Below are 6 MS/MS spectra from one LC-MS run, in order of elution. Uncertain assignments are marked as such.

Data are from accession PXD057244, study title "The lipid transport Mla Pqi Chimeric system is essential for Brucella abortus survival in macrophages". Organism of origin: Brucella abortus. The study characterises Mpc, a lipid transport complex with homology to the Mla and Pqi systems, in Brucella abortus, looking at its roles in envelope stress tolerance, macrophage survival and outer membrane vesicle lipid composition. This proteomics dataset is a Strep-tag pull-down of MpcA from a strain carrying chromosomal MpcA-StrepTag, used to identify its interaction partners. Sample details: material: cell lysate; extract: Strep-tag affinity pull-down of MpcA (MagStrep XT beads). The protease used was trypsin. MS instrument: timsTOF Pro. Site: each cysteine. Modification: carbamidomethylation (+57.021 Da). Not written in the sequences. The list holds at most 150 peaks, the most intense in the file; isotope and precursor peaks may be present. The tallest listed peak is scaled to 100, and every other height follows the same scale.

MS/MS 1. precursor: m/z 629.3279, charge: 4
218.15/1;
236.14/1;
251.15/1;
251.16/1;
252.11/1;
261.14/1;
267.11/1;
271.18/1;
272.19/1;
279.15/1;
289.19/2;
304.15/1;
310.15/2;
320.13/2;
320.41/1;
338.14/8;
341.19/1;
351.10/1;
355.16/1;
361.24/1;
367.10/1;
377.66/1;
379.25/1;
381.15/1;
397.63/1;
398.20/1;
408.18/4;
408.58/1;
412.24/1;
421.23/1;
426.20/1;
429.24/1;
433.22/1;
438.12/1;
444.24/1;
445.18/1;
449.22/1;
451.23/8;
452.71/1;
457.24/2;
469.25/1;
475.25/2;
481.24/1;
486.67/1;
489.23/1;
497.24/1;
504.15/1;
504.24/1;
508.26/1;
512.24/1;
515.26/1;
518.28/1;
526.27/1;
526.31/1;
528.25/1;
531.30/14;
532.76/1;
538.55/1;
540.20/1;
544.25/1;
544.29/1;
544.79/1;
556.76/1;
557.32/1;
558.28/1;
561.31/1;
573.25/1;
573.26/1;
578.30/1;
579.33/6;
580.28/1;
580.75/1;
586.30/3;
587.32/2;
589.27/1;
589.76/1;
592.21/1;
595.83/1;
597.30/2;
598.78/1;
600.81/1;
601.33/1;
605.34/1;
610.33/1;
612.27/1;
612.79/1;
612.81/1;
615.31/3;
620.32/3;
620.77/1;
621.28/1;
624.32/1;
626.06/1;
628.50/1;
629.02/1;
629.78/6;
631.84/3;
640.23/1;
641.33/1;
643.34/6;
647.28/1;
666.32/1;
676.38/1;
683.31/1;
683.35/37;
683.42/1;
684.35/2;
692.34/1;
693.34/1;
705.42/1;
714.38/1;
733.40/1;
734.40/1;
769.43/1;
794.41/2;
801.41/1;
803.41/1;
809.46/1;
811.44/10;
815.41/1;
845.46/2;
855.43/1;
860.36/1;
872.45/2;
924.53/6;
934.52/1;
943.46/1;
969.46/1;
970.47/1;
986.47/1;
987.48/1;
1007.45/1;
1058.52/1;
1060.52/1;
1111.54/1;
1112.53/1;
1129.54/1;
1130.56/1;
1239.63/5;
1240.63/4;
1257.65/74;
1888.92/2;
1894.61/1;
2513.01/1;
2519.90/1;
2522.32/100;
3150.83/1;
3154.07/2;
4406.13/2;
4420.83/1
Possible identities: none found

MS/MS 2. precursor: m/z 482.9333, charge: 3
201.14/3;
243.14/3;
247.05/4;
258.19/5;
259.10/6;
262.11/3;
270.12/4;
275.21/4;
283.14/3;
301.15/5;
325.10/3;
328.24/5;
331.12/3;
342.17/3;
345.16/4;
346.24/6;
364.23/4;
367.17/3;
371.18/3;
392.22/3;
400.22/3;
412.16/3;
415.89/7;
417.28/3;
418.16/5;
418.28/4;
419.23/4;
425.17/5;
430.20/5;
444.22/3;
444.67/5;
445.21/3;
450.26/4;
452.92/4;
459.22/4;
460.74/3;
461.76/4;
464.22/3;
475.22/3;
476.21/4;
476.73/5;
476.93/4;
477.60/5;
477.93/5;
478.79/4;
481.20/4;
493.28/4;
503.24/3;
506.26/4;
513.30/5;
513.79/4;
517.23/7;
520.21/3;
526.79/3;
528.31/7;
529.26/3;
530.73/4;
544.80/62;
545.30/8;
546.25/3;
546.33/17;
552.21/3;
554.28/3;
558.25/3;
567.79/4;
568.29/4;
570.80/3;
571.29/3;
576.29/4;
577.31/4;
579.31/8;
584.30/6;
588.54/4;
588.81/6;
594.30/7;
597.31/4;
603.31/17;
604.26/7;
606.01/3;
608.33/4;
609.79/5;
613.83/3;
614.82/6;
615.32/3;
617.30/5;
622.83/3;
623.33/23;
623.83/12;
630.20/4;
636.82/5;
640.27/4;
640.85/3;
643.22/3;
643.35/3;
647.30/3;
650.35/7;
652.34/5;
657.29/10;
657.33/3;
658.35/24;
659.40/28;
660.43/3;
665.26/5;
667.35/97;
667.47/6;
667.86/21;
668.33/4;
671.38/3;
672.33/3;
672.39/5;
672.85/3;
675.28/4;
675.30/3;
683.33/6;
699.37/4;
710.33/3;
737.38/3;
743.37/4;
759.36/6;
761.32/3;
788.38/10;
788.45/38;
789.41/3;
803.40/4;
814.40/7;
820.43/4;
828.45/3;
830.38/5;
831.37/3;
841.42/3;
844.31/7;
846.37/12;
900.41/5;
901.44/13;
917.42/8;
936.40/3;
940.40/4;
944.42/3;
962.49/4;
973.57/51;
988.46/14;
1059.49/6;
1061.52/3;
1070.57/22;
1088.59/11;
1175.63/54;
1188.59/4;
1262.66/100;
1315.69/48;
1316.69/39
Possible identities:
- IASSN[+0.9840]GKEIEAAKK: 0.99
Ions assigned:
1262.66	y12
667.35	y13++
544.80	y10++
1175.63	y11
973.57	y9
1315.69	y13-H2O
1316.69	y13-H2O M+1
788.45	y7
659.40	y6
658.35	y13-H2O++
1070.57	y10-H2O
667.86	y13++ M+1
546.33	y5
1088.59	y10
788.38	b8
579.31	y11-H2O++
528.31	y5-H2O
346.24	y3
328.24	y3-H2O
301.15	N[+0.9840]GK internal
275.21	y2
450.26	y8-NH3++
476.93	precursor-H2O+++
417.28	y4
243.14	EI internal
622.83	y12-H2O++
400.22	EAAK internal

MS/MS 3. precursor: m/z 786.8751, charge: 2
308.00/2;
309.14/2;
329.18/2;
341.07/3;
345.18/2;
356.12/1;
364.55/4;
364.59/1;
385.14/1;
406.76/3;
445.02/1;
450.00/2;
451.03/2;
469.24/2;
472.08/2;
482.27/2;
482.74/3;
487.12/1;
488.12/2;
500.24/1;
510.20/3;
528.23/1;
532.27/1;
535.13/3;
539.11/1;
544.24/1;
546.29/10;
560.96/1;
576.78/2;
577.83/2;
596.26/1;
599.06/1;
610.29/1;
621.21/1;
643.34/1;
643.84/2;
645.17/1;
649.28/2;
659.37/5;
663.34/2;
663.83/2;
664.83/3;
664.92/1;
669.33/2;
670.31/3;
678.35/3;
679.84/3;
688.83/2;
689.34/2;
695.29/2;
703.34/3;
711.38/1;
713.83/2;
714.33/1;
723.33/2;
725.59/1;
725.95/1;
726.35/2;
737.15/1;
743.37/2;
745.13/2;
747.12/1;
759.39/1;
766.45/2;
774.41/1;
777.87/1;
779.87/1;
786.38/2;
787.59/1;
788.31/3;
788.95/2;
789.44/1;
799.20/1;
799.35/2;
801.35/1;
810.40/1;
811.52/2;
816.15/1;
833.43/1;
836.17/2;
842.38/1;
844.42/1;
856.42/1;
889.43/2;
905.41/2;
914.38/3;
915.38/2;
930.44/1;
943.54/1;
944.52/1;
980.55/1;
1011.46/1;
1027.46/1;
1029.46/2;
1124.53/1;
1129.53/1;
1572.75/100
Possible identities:
- SMHATRN[+0.9840]DLPSNTK: 0.70
- something else: 0.30
Ions assigned:
1572.75	precursor
546.29	y5
659.37	y6
914.38	b8
799.35	b7
915.38	b8 M+1
743.37	y13++
669.33	y12-NH3++
345.18	y3-NH3
713.83	b13++
889.43	y8
714.33	b13++ M+1
528.23	b5
774.41	y7
777.87	precursor-H2O++
1027.46	b9
1124.53	b10

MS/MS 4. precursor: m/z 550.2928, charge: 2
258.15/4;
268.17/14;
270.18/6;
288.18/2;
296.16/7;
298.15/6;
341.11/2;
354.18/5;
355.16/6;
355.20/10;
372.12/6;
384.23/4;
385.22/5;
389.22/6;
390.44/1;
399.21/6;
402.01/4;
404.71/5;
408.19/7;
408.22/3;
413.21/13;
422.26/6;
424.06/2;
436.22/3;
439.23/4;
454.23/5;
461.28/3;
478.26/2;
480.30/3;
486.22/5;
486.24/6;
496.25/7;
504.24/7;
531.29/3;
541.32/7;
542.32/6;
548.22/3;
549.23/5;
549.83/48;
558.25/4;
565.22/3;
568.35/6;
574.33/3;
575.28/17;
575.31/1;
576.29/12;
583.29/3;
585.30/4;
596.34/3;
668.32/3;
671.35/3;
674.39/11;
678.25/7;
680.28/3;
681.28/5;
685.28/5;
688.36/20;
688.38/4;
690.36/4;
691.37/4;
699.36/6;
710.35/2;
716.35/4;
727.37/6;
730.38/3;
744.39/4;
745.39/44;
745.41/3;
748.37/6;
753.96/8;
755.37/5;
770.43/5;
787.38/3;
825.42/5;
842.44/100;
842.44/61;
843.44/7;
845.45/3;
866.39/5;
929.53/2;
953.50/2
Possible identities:
- SGLPGLADNQK: 0.99
Ions assigned:
842.44	y8
745.39	y7
688.36	y6
575.28	y5
268.17	GLP internal
413.21	y8-NH3++
576.29	y5 M+1
355.20	b4
843.44	y8 M+1
504.24	y4
568.35	a7
389.22	y3
727.37	y7-H2O
486.22	y4-H2O
454.23	PGLAD internal
825.42	b9
258.15	b3
558.25	y5-NH3
671.35	y6-NH3
596.34	b7
478.26	y9++

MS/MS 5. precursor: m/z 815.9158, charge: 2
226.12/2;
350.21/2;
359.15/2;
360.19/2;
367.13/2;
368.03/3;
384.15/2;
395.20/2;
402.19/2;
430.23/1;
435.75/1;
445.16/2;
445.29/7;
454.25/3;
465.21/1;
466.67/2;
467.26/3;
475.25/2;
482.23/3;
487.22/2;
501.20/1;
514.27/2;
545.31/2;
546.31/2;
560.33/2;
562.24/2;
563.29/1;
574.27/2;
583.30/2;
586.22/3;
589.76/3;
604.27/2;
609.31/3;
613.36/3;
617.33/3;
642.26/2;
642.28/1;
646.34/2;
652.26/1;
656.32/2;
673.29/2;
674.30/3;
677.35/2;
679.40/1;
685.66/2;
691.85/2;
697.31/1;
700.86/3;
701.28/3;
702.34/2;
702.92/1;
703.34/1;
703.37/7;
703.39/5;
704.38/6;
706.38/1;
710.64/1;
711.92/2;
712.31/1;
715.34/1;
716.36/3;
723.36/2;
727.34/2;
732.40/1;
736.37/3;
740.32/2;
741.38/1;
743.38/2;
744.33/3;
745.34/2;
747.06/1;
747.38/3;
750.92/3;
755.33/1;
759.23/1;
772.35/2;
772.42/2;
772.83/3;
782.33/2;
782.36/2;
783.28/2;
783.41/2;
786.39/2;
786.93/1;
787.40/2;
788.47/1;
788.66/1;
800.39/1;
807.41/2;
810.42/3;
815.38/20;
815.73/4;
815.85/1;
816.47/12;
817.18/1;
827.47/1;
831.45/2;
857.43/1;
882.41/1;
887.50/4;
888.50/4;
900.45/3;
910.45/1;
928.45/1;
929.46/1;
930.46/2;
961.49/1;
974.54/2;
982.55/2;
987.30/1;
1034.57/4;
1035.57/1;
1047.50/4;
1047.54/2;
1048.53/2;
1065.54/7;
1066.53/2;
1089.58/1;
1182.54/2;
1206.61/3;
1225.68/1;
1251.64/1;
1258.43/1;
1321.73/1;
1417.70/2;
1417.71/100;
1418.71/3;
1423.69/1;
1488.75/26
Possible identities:
- AAAPNGDFALGSDGVLR: 0.98
Ions assigned:
1417.71	y14
1488.75	y15
703.37	y7
704.38	y7 M+1
1034.57	y10
888.50	y9 M+1
887.50	y9
700.86	y14-NH3++
1418.71	y14 M+1
744.33	b8
482.23	b6
736.37	y15-NH3++
1206.61	y12
646.34	y6
807.41	precursor-NH3++
359.15	SDGV internal
910.45	b10-H2O
928.45	b10
1035.57	y10 M+1
929.46	b10 M+1
465.21	b6-NH3

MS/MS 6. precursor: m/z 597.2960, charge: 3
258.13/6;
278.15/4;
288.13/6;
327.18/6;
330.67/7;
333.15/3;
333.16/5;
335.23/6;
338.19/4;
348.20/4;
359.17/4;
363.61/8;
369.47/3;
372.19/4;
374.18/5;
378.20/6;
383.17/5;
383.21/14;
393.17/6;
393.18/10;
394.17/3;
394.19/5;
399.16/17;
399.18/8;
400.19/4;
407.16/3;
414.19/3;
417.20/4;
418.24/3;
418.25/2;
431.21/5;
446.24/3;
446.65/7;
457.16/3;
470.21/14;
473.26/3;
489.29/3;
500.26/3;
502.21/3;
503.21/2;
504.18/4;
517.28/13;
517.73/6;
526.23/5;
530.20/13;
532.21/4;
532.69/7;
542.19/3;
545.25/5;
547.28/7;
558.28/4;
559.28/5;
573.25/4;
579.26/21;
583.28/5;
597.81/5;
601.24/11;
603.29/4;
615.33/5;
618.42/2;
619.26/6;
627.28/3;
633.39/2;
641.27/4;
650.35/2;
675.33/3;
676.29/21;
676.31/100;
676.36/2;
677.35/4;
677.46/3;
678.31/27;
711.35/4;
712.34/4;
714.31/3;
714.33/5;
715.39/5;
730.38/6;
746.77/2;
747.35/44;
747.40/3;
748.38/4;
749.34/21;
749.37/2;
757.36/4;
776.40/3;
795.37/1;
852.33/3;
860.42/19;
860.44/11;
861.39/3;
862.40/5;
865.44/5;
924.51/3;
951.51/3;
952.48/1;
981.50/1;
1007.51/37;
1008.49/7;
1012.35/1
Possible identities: unidentified